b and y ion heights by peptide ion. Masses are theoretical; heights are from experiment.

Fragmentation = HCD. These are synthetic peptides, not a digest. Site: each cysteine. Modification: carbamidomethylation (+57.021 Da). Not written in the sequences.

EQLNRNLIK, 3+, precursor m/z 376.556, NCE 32
147.113  100 (y1) | 187.144  1 (y3^2+) | 244.166  1 (y4^2+)
258.108  4 (b2) | 260.197  26 (y2) | 322.216  10 (y5^2+)
373.281  4 (y3) | 379.238  37 (y6^2+) | 435.780  28 (y7^2+)
487.324  4 (y4) | 499.809  2 (y8^2+) | 641.337  1 (b5)
643.425  2 (y5) | 755.379  2 (b6) | 757.468  6 (y6)
868.464  1 (b7) | 870.552  1 (y7)

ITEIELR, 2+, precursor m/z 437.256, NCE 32
175.119  15 (y1) | 215.139  22 (b2) | 265.668  1 (y4^2+)
288.203  28 (y2) | 344.182  3 (b3) | 380.714  1 (y6^2+)
417.246  13 (y3) | 530.330  38 (y4) | 659.372  81 (y5)
760.420  100 (y6)

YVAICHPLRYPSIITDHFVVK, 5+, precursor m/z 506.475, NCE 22
147.113  12 (y1) | 173.128  4 (y3^2+) | 246.181  3 (y2)
263.139  100 (b2) | 315.192  10 (y5^2+) | 334.176  6 (b3)
345.250  4 (y3) | 372.679  3 (b6^2+) | 423.229  4 (y7^2+)
447.260  12 (b4) | 479.771  4 (y8^2+) | 492.318  7 (y4)
579.830  3 (y10^2+) | 595.673  40 (y15^3+) | 637.329  3 (b10^2+)
641.360  22 (y16^3+) | 694.703  61 (y17^3+) | 732.398  15 (y18^3+)
756.077  6 (y19^3+) | 845.452  8 (y7) | 893.007  4 (y15^2+)